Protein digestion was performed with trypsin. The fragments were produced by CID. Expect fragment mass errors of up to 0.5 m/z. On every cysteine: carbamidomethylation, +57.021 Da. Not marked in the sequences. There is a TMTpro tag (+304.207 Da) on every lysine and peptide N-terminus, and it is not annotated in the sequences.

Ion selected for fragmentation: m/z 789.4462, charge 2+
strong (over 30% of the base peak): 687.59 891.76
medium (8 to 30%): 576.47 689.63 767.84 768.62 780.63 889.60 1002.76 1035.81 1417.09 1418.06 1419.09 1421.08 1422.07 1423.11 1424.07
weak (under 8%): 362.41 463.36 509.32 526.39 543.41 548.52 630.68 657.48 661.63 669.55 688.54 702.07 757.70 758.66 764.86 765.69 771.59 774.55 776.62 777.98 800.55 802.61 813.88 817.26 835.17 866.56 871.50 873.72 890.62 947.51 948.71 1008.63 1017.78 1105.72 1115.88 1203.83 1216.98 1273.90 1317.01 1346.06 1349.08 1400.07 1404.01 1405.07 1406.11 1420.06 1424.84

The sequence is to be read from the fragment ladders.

The 2+ precursor at m/z 789.4462 corresponds to a neutral mass of 1576.878 Da.

y series from the C-terminal end, starting value H2O + H+ (19.018):
y ion 543.41: +524.39 = residues left unassigned
y ion 630.68: +87.27 = S
y ion 687.59: +56.91 = G
y ion 802.61: +115.02 = D
y ion 889.60: +86.99 = S
y ion 1002.76: +113.16 = L/I
y ion 1115.88: +113.12 = L/I
y ion 1216.98: +101.10 = T
The last y ion falls 360.91 short of MH+, which corresponds to G with the terminal +304.21

b series, N-terminal residue first, counted from a proton (1.007):
b1 362.41: +361.40 = G with the terminal +304.21
b2 463.36: +100.95 = T
b3 576.47: +113.11 = L/I
b4 689.63: +113.16 = L/I
b5 776.62: +86.99 = S
b6 891.76: +115.14 = D
b7 948.71: +56.95 = G
b8 1035.81: +87.10 = S
b10 1203.83: +168.02 = tentatively A + P, order unknown
b11 1317.01: +113.18 = L/I
b12 1404.01: +87.00 = S
Step from the last b ion to MH+ less water: 155.86 = R

Putting the steps together: GTLLSDGS(168.02 Da)LSR. This is not a full sequence. L stands for leucine or isoleucine, which have the same mass.

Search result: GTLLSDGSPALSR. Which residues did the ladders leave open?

168.02 Da is PA, whose residues add up to 168.090.
The peptide's calculated mass is 1576.875 Da.

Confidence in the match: 99%
Explained peaks:
ion	m/z
b1+	362.41
b2+	463.36
y5-NH3+	526.39
y5+	543.41
a3+	548.52
b3+	576.47
y6+	630.68
a4+	661.63
y7+	687.59
y7+ isotope	688.54
b4+	689.63
b5+	776.62
precursor-H2O++	780.63
y8+	802.61
b6-H2O+	873.72
y9+	889.60
y9+ isotope	890.62
b6+	891.76
b7+	948.71
y10+	1002.76
b8-H2O+	1017.78
b8+	1035.81
y11+	1115.88
b10+	1203.83
y12+	1216.98
b11+	1317.01
b12+	1404.01
b12+ isotope	1405.07